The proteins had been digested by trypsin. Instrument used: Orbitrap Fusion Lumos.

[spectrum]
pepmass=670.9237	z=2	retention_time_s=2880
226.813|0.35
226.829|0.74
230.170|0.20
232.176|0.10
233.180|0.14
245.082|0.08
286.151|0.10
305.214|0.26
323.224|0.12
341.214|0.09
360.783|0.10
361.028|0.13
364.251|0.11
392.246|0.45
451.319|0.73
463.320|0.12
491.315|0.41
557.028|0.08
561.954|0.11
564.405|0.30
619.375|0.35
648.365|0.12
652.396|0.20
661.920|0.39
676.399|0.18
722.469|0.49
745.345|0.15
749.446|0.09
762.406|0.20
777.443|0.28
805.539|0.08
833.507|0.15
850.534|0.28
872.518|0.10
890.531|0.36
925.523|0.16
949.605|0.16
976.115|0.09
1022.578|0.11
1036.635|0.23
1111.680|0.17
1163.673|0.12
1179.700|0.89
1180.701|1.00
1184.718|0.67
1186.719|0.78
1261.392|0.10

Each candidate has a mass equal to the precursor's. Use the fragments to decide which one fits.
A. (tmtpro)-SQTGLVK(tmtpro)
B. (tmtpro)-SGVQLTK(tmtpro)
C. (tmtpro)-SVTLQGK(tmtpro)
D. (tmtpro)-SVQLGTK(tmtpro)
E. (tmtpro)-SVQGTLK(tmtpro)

E: (tmtpro)-SVQGTLK(tmtpro).

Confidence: 99%
Explained peaks: y1 451.319, y2 564.405, y4 722.469, y5 850.534, y6 949.605, b1 392.246, b2 491.315, b3 619.375, b4 676.399, b5 777.443, b6 890.531, y5-NH3 833.507, b6-H2O 872.518, a1 364.251, a2 463.320, a5 749.446, precursor-H2O^2 661.920, cleaved tag 305.214